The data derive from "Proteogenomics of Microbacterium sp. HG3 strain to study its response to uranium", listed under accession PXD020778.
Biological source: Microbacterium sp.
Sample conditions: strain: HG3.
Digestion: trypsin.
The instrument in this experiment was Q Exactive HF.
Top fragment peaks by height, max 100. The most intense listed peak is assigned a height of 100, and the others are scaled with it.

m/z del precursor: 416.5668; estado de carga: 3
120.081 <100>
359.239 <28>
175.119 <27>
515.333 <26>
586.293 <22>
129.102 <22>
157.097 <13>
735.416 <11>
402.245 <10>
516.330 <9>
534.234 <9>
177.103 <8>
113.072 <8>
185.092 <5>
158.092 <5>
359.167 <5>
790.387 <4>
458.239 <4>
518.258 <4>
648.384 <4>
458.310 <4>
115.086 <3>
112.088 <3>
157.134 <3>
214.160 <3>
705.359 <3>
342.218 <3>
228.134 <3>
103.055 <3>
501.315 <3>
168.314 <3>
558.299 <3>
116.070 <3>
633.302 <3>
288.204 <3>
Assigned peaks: immonium R-17 (112.088), immonium F (120.081), int GV-28 (129.102), int GV (157.097), y1-17 (158.092), y1 (175.119), int VAG (228.134), y2 (288.204), y3-17 (342.218), b3 (359.167), y3 (359.239), b4 (458.239), y4 (458.310), y5 (515.333), a6 (558.299), b6 (586.293), b8 (790.387)
Match: SRDVAGFGVALR
Confidence in the match: 99%
Modified residues: none | Molecular formula: C54H90N18O16 | Precursor error: +0.3 ppm | Explained intensity: 74% | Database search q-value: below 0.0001 | Measured neutral mass: 1246.679 Da